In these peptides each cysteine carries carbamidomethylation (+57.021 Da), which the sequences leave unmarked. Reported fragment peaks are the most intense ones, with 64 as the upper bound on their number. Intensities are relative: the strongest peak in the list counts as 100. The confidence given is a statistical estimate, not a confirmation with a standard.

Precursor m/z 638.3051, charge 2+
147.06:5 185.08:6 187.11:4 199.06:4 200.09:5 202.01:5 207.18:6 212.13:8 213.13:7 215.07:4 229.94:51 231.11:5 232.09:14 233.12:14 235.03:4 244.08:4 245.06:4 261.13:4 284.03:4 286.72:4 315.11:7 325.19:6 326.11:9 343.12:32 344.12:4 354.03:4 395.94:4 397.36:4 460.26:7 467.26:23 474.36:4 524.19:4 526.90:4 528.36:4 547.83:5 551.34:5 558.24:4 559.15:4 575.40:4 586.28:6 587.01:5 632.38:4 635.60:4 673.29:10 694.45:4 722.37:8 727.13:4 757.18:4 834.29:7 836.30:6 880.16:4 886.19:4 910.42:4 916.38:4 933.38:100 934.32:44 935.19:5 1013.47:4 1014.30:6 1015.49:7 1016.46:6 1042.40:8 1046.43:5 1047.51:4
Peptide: NDIPNFDLDGR
Estimated confidence: 99%
Alternatives: nothing close
Monoisotopic mass: 1274.5891 Da
Matched intensity: 61%
Bond coverage: 6 of 10
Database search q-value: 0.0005
Observed mass: 1274.596 Da
Residues whose order the peaks leave open: N1-D2, F6-D7, L8-D9, G10-R11
Fragment ions: 933.38 [y8], 229.94 [b2], 934.32 [y8 13C], 343.12 [b3], 467.26 [y8++], 232.09 [y2], 673.29 [a6], 326.11 [b3-NH3], 722.37 [y6], 315.11 [a3], 460.26 [y4], 325.19 [b3-H2O], 836.30 [y7], 202.01 [a2], 1046.43 [y9], 215.07 [y2-NH3], 1047.51 [y9 13C], 558.24 [y5-NH3], 916.38 [y8-NH3]

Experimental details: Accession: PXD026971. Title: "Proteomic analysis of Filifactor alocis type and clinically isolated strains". Species: Filifactor alocis. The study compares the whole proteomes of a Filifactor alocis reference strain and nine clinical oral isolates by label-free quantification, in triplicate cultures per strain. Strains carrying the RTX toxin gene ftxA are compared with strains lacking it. Sample conditions: material: cells; medium: fastidious anaerobe agar; time: 3 days; extract: tryptic digest (PreOmics iST). The digest was prepared with trypsin. Precursors were fragmented using HCD; instrument: Orbitrap Fusion. Expect fragment mass errors of up to 0.5 m/z.